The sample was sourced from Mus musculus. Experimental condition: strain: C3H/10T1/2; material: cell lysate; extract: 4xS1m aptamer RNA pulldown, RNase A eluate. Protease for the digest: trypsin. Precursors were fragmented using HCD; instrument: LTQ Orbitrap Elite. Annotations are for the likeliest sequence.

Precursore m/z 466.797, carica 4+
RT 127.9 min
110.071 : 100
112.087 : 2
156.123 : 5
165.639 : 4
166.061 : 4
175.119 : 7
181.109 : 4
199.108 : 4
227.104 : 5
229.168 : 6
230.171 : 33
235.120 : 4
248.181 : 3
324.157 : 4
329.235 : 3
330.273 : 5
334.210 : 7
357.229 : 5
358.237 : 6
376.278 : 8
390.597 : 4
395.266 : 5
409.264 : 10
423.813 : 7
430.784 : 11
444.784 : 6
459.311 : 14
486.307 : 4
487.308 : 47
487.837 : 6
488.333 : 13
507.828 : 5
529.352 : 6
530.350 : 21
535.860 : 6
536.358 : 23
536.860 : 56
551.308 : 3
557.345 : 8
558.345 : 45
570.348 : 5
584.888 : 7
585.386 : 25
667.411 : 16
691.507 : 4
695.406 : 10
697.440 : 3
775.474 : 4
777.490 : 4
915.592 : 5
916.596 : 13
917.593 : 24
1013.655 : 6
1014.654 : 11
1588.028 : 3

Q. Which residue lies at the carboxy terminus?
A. K = lysine.

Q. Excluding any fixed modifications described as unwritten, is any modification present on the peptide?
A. Yes, record acetylation on the N-terminus, a TMT 6/10/11-plex tag on K2, a TMT 6/10/11-plex tag on K9 and a TMT 6/10/11-plex tag on K10.

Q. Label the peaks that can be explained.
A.
110.071: imm(H)
199.108: internal PE-CO
227.104: internal PE
230.171: intact tag
235.120: internal HP
324.157: internal PPE
376.278: y(1)
390.597: y(6)+++
423.813: y(3)++
459.311: a(2)
487.308: b(2)
488.333: y(4)++
530.350: a(3)
536.860: y(5)++
558.345: b(3)
585.386: y(6)++
667.411: a(4)
695.406: b(4)
697.440: internal PELK[+229.1629]

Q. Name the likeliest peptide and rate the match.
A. [+42.0106]-SK[+229.1629]AHPPELK[+229.1629]K[+229.1629] - firm

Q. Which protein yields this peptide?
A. Small nuclear ribonucleoprotein G (Snrpg, P62309), residues 2 to 11.

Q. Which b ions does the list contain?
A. b2, b3 and b4.